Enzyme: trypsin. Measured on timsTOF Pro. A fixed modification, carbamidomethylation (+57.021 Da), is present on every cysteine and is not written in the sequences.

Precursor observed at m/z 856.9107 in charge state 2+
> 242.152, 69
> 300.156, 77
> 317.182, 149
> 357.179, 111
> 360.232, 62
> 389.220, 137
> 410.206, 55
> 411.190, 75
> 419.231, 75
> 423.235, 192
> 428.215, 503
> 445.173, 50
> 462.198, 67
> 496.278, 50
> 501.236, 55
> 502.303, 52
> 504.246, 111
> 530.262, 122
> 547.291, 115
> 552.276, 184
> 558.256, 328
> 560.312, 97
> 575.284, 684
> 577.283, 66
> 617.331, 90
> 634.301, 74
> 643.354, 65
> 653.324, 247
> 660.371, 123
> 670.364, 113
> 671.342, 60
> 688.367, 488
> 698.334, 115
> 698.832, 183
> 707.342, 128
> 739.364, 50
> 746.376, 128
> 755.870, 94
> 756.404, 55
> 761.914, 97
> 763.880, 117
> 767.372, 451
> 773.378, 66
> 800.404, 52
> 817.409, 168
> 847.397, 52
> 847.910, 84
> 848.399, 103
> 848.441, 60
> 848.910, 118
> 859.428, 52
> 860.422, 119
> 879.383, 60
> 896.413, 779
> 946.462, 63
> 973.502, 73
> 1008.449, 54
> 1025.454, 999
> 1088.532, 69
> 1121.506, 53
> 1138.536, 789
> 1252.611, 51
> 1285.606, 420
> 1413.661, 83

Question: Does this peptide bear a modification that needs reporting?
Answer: Negative.

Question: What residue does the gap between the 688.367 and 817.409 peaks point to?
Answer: The spacing comes out at 129.042. That corresponds to glutamate (E), residue mass 129.043.

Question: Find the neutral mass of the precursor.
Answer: In daltons, 1711.807, from (m/z − 1.00728) × 2.

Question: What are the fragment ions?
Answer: y8 (1025.454), y9 (1138.536), y7 (896.413), b5 (575.284), b4 (428.215), b6 (688.367), y6 (767.372), y10 (1285.606), b5-NH3 (558.256), y5 (653.324), y3 (423.235), y4 (552.276), y11-NH3++ (698.832), b7 (817.409), internal-LQF (389.220), y11++ (707.342), a6 (660.371), y12++ (763.880), a5 (547.291), y11-H2O++ (698.334), b6-H2O (670.364), internal-DLQ (357.179), internal-DLQF (504.246), parent-NH3++ (848.399), parent-H2O++ (847.910), y11 (1413.661), b3 (300.156), b4-NH3 (411.190), y10-H2O++ (634.301), internal-LQ (242.152), b8 (946.462), b6-NH3 (671.342), y7-NH3 (879.383), b4-H2O (410.206), y9-NH3 (1121.506), internal-LQFL (502.303)

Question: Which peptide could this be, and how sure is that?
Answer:
#1 ADLQFLEENTEFTR - 99%

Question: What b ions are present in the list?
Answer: b3, b4, b5, b6, b7 and b8.